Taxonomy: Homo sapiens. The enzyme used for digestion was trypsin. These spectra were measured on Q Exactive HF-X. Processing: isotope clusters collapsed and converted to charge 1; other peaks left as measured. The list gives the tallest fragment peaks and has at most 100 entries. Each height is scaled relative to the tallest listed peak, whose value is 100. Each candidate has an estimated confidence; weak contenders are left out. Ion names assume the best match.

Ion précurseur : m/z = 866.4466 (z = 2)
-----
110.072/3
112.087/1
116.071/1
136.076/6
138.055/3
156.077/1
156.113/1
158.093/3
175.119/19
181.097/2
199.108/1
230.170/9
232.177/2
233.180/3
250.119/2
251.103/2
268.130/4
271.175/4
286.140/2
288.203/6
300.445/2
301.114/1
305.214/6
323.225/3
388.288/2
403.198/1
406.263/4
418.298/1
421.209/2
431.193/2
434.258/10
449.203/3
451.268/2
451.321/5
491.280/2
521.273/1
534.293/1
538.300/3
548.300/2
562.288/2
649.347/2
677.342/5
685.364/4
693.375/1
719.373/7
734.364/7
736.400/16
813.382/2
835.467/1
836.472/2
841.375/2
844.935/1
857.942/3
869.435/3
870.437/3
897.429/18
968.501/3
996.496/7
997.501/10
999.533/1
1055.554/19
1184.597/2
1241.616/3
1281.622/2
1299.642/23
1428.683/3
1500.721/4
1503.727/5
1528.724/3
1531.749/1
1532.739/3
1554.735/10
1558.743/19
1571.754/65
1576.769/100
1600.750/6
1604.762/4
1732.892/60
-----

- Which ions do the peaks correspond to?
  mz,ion
1055.554,y9
175.119,y1
897.429,b6
736.400,y6
434.258,b1
734.364,b5
719.373,y6-NH3
996.496,b7
288.203,y2
305.214,tag ion
136.076,imm. Y
677.342,b4
406.263,a1
268.130,int. PTS-H2O
271.175,y2-NH3
857.942,prec-NH3++
538.300,y4
870.437,a6 M+1
869.435,a6
158.093,y1-NH3
449.203,int. EGYV
1241.616,y11
968.501,a7
1184.597,y10
451.268,y3
562.288,int. PTSYL
286.140,int. PTS
649.347,a4
491.280,b2
548.300,b3
1281.622,b10
835.467,y7
112.087,imm. R-NH3
521.273,y4-NH3
301.114,int. GGEG

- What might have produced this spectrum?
  (tmtpro)-EGGEGYVPTSYLR
Reliability: 99%
Other candidates: none

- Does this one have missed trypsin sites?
  There are none.

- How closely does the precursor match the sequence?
  The error is -0.8 ppm, given a calculated m/z of 866.4473.